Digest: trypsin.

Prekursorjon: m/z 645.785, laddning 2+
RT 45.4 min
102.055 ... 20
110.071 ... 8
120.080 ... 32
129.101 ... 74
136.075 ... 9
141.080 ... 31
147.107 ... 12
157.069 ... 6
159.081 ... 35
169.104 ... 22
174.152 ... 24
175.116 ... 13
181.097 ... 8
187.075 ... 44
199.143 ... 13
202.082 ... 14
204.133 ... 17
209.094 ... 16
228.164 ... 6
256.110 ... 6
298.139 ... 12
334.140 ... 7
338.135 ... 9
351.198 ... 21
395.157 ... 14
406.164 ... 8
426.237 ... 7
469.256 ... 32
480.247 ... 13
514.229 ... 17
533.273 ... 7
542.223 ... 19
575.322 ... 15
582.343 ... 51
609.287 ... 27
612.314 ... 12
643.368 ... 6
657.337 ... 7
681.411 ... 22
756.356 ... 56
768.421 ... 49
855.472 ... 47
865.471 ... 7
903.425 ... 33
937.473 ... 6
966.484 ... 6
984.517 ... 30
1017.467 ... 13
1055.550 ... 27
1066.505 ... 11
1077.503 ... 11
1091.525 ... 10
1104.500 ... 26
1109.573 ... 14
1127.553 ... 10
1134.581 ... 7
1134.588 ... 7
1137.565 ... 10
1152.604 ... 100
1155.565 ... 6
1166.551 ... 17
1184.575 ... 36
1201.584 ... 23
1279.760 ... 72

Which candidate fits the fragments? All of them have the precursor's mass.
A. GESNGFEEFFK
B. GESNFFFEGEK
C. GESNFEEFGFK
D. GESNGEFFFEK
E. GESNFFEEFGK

E

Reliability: confident
What each peak is: 102.055 is imm E, 120.080 is imm F, 129.101 is y1-H2O, 204.133 is y2, 351.198 is y3, 480.247 is y4, 609.287 is y5, 756.356 is y6, 903.425 is y7, 1017.467 is y8, 1104.500 is y9